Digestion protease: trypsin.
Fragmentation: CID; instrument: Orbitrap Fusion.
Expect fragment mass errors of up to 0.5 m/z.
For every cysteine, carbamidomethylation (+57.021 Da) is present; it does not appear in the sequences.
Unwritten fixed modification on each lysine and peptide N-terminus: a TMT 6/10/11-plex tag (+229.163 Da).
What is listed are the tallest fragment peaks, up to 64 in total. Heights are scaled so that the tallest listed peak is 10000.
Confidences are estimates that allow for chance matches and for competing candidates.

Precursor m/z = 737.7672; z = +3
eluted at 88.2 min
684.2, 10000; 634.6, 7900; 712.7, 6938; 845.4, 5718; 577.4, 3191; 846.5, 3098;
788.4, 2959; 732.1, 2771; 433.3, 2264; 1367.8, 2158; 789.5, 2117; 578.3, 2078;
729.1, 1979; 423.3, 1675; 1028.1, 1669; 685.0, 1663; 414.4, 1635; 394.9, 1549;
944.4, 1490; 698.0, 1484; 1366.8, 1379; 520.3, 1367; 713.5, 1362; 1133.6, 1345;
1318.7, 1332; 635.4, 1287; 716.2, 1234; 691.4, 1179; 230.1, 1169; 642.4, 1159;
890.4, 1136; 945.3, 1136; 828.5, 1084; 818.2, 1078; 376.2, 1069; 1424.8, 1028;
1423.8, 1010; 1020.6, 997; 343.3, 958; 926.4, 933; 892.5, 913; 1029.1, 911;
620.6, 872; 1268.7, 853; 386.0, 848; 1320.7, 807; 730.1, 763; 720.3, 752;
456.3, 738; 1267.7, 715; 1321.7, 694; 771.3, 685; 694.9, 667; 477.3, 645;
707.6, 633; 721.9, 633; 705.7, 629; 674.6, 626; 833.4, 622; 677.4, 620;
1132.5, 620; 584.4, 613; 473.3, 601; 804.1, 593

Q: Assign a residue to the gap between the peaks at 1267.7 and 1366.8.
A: Delta = 99.1; match: valine (V) (residue mass 99.1).

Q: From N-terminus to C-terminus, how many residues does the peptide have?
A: The peptide is 18 residues long.

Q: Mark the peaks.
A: [(376.2, "y1"), (433.3, "y2"), (520.3, "y3"), (577.4, "y4"), (691.4, "y5"), (788.4, "y6"), (394.9, "y6 2+"), (845.4, "y7"), (423.3, "y7 2+"), (944.4, "y8"), (473.3, "y8 2+"), (1267.7, "b10"), (634.6, "b10 2+"), (1366.8, "b11"), (684.2, "b11 2+"), (1423.8, "b12"), (712.7, "b12 2+"), (818.2, "b14 2+"), (890.4, "b16 2+"), (771.3, "y6-NH3"), (926.4, "y8-H2O"), (720.3, "y13-H2O 2+"), (732.1, "precursor-H2O 3+"), (945.3, "y8 iso1"), (1424.8, "b12 iso1")]

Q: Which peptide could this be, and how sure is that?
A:
1. TLRPGEVTALVGPNGSGK [almost certain]

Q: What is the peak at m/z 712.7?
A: The peak at m/z 712.7 is assigned to b12 2+, which represents the first 12 residues (TLRPGEVTALVG), charge 2+.